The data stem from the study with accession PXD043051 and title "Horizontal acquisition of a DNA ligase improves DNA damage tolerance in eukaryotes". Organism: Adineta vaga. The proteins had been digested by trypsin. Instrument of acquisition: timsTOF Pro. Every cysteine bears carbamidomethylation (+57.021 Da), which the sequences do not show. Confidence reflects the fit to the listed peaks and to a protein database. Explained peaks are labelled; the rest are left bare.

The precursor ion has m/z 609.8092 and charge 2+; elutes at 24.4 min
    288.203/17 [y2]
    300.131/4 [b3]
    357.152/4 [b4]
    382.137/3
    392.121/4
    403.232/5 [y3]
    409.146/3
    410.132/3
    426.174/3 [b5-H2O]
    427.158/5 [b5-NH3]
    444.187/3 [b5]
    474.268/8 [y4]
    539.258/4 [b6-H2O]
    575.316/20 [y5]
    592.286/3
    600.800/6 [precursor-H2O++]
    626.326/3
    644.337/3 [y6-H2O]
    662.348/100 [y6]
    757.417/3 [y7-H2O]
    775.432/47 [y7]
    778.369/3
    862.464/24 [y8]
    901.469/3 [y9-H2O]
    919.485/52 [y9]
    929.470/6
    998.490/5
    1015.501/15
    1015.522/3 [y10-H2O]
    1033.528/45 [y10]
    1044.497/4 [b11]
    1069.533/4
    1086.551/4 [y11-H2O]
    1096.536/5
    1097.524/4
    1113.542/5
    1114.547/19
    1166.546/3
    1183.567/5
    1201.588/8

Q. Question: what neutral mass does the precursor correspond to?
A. The calculation (m/z − 1.00728) × 2 returns 1217.604 Da.

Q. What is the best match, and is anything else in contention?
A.
1. NANGSISTADLR, firm

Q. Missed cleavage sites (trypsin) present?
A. Missed sites: 0.

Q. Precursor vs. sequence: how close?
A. The theoretical m/z is 609.8073, which gives an error of +3.1 ppm.

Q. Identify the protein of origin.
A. Succinate dehydrogenase [ubiquinone] flavoprotein subunit, mitochondrial (EDS130_LOCUS12588, A0A814DMV3, Adineta ricciae), residues 500 to 511; number of other genes with the same peptide: 2.

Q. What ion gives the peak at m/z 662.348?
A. The peak at m/z 662.348 is y6: the last 6 residues (STADLR), charge 1+.